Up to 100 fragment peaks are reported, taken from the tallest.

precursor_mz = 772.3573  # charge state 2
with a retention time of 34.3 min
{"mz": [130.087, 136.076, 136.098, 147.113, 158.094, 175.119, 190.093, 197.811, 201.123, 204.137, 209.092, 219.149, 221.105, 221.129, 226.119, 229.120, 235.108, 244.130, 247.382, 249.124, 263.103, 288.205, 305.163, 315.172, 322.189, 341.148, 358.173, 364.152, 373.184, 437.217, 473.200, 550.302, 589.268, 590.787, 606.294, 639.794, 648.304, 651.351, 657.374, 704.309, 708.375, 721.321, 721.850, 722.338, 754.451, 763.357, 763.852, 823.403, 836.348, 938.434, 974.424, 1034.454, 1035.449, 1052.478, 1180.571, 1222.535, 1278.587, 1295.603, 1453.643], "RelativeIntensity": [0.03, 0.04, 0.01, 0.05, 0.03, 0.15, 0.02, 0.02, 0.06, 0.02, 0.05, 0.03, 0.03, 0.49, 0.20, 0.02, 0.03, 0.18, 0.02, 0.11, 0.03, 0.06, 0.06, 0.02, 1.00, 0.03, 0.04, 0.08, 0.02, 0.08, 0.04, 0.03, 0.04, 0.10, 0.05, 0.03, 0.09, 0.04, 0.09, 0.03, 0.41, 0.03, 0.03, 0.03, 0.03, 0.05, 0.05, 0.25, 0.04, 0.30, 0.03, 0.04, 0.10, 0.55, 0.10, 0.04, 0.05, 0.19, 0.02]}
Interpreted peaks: 175.119: y1+, 322.189: y2+, 437.217: y3+, 550.302: y4+, 651.351: y5+, 708.375: y6+, 823.403: y7+, 938.434: y8+, 1052.478: y9+, 1180.571: y10+, 590.787: y10++, 1295.603: y11+, 648.304: y11++, 249.124: b2+, 364.152: b3+, 606.294: b5+, 721.321: b6+, 836.348: b7+, 1222.535: b11+, 158.094: y1-NH3+, 305.163: y2-NH3+, 1034.454: y9-H2O+, 1035.449: y9-NH3+, 1278.587: y11-NH3+, 639.794: y11-NH3++, 589.268: b5-NH3+, 221.129: a2+, 763.357: precursor-H2O++, 763.852: precursor-NH3++, 201.123: internal ID-CO, 229.120: internal ID, 235.108: internal FD-CO, 244.130: internal DK, 263.103: internal FD, 358.173: internal DKN, 473.200: internal DKND
What it could be:
* TFDKNDDGTIDFR - confident
Modified residues: none; Formula: C66H98N18O25; Calculated mass: 1542.6951 Da; Explained intensity: 85%; Bond coverage: 11 of 12; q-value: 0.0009

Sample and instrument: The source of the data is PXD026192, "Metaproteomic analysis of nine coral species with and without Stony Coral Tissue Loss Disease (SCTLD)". The sample: organism: Pseudodiploria clivosa; material: coral nubbin (tissue with skeleton). Protease for the digest: trypsin. Instrument | Orbitrap Fusion Lumos.